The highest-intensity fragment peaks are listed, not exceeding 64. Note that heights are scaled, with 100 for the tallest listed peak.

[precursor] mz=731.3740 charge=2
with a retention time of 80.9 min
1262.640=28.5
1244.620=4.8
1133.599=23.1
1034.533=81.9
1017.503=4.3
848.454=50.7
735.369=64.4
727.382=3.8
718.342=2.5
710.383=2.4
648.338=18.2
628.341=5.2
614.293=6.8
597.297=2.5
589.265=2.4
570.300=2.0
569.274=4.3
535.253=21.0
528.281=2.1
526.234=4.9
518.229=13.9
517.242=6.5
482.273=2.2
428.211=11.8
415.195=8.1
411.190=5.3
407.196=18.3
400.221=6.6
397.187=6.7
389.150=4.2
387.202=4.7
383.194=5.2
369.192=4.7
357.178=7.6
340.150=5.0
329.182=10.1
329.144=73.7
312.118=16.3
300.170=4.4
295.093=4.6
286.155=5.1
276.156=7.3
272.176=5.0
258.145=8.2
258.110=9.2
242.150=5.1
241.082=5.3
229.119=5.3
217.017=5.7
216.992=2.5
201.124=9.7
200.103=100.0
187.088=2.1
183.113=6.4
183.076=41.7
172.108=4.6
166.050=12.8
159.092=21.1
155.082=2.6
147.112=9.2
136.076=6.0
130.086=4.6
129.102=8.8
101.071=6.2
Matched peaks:
  101.071 imm(Q)
  129.102 y1-H2O
  130.086 y1-NH3
  147.112 y1
  159.092 imm(W)
  172.108 a2
  183.076 b2-NH3
  183.113 internal LS-H2O
  200.103 b2
  201.124 internal LS
  229.119 internal EV
  242.150 internal LQ
  258.110 internal QE
  258.145 y2-H2O
  272.176 internal WL-CO
  276.156 y2
  286.155 internal VW
  300.170 internal WL
  312.118 b3-NH3
  329.144 b3
  329.182 internal SLQ
  357.178 internal QEV
  369.192 internal WLS-H2O
  387.202 internal WLS
  389.150 internal QME
  397.187 internal EVW-H2O
  400.221 a4
  407.196 y3
  411.190 b4-NH3
  415.195 internal EVW
  428.211 b4
  517.242 y4-H2O
  518.229 y4-NH3
  528.281 internal EVWL
  535.253 y4
  614.293 b5
  648.338 y5
  718.342 y6-NH3
  727.382 b6
  735.369 y6
  848.454 y7
  1017.503 y8-NH3
  1034.533 y8
  1133.599 y9
  1262.640 y10
Suggested sequence: AQEVWLSLQMEK
Certainty: confident, 99%
Mods: none; Formula: C65H104N16O20S; Calculated monoisotopic mass: 1460.7334 Da; Mass error: +0.1 ppm; Intensity explained: 90%; Taxon: Streptococcus mutans; Residues whose order the peaks leave open: A1-Q2

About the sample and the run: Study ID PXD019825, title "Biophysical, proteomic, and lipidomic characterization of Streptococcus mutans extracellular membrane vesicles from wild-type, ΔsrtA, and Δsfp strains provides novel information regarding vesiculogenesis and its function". Sample origin: Streptococcus mutans serotype C. The sample: material: cytoplasmic membrane; medium: Terleckyj defined medium; genotype: sfp deletion. Cleaved with trypsin. Run on Q Exactive HF.